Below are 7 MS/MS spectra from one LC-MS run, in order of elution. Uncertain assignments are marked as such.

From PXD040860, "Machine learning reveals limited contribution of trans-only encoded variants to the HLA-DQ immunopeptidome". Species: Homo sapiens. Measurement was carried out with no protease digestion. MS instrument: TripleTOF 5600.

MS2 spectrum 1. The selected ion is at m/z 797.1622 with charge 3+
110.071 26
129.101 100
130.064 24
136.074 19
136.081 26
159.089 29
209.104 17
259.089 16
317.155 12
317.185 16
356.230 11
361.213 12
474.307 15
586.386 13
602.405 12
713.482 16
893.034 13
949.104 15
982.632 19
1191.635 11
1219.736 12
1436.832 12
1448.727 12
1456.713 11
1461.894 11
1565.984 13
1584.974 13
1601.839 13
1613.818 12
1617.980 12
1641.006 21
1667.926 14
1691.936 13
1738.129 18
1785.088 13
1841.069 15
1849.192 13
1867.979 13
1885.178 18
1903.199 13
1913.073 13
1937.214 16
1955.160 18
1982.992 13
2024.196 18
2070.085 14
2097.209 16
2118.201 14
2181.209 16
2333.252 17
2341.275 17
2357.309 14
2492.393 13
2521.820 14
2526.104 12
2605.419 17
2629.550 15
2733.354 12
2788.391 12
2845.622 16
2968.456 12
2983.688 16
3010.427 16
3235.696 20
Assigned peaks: -
Putative peptide: unknown

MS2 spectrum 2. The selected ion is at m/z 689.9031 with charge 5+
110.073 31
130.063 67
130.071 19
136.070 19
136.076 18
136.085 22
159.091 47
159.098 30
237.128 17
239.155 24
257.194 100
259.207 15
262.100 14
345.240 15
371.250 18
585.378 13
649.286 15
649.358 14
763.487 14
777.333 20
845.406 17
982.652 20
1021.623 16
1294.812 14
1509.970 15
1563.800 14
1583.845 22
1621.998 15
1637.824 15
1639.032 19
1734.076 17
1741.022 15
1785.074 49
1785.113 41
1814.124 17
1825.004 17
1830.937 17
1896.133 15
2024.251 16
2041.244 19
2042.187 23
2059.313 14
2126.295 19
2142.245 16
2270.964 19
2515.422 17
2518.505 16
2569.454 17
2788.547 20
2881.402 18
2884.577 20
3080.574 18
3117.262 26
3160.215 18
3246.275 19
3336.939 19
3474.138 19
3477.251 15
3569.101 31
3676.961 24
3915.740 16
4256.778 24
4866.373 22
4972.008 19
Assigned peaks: -
Putative peptide: unassigned

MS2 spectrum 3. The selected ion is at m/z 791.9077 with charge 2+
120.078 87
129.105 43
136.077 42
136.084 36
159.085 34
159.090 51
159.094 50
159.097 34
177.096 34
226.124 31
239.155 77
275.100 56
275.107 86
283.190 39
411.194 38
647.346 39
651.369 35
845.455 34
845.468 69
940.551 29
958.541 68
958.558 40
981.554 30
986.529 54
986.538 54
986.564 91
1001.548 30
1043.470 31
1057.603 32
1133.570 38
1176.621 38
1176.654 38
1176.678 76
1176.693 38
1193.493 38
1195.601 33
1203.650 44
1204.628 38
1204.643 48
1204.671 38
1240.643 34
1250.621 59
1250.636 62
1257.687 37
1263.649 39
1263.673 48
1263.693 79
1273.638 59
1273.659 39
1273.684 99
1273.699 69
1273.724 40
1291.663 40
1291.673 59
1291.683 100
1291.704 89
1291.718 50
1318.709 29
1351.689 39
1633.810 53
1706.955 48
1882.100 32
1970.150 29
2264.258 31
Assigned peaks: 1250.636 [y11] | 986.538 [b9] | 1133.570 [b10] | 1204.643 [b11] | 1291.683 [b12] | 1273.659 [b12-H2O] | 177.096 [a2] | 958.541 [a9] | 1176.654 [a11] | 1263.673 [a12] | 120.078 [immonium F] | 159.090 [immonium W]
Putative peptide: GFQPSRSIIFASWS
Assignment confidence: fairly high
Could also be: none

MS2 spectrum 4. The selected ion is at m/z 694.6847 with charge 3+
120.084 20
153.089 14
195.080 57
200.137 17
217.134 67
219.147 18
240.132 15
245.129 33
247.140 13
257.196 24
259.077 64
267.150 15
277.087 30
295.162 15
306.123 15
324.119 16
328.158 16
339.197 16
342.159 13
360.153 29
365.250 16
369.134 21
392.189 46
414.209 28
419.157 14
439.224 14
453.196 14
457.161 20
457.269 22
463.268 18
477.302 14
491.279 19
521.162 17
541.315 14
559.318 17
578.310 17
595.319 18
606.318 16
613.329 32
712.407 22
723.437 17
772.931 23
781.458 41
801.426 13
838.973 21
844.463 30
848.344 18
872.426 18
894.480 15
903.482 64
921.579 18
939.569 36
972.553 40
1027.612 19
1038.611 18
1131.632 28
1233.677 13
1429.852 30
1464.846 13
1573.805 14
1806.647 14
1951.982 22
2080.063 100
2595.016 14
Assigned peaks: 559.318 [y5] | 844.463 [y8] | 972.553 [y9] | 1464.846 [y13] | 781.458 [y14^2+] | 838.973 [y15^2+] | 903.482 [y16^2+] | 277.087 [b2] | 521.162 [b4] | 414.209 [y8-NH3^2+] | 772.931 [y14-NH3^2+] | 894.480 [y16-H2O^2+] | 259.077 [b2-H2O] | 457.161 [b4-CH4SO] | 491.279 [int(PFFV)] | 120.084 [immonium F]
Putative peptide: [Acetyl]-SM[Oxidation]EDPFFVVKGEVQKAVN
Assignment confidence: fairly high
Could also be: none

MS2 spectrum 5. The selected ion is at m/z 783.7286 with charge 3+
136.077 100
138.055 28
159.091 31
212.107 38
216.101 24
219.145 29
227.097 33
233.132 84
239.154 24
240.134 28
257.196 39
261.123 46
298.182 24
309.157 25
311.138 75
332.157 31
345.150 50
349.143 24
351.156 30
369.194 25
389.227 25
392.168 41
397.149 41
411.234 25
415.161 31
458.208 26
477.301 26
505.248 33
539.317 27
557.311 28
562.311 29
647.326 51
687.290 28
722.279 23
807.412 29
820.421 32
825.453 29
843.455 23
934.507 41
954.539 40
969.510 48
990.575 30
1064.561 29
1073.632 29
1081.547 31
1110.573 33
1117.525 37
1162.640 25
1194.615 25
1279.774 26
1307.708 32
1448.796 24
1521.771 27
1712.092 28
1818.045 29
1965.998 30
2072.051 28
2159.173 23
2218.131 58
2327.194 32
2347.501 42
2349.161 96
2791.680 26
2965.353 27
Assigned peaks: 389.227 [y4] | 1064.561 [y11] | 311.138 [b2] | 2218.131 [b21] | 2349.161 [precursor] | 136.077 [immonium Y]
Putative peptide: YFTNPLYEASVFESAALGSAVL
Assignment confidence: low
Could also be: none

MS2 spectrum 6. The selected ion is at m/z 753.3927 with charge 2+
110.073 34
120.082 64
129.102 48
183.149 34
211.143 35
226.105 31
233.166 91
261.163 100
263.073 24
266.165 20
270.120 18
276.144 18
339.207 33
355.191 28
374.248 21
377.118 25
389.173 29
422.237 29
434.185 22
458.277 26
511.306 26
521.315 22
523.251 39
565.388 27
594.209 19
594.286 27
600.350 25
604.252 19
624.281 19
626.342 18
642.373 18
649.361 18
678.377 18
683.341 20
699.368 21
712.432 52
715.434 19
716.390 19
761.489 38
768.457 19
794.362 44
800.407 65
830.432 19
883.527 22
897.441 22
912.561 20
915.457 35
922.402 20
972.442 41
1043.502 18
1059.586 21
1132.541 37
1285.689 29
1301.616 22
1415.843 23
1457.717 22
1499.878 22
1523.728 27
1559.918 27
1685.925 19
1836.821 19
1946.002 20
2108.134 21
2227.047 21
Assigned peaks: 922.402 [y10] | 1132.541 [y12] | 261.163 [b2] | 374.248 [b3] | 712.432 [b7] | 912.561 [b9] | 233.166 [a2] | 339.207 [int(PIGA)] | 377.118 [int(NM[Oxidation]D)] | 120.082 [immonium F]
Putative peptide: FILPIGATVNM[Oxidation]DGAA
Assignment confidence: fairly high
Could also be: none

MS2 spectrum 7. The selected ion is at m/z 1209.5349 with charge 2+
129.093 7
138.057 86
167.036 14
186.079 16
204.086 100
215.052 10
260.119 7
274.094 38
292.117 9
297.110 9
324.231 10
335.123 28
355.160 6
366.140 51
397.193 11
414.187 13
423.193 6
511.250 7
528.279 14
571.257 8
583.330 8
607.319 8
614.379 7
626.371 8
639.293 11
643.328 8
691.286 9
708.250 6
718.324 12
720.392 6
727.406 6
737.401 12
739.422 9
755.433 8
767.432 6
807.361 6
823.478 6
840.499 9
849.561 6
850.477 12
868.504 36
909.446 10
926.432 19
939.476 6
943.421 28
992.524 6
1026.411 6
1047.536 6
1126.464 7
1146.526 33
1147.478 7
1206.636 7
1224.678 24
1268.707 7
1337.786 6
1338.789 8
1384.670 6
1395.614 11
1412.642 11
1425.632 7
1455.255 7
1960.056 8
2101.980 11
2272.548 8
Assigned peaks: -
Putative peptide: unidentified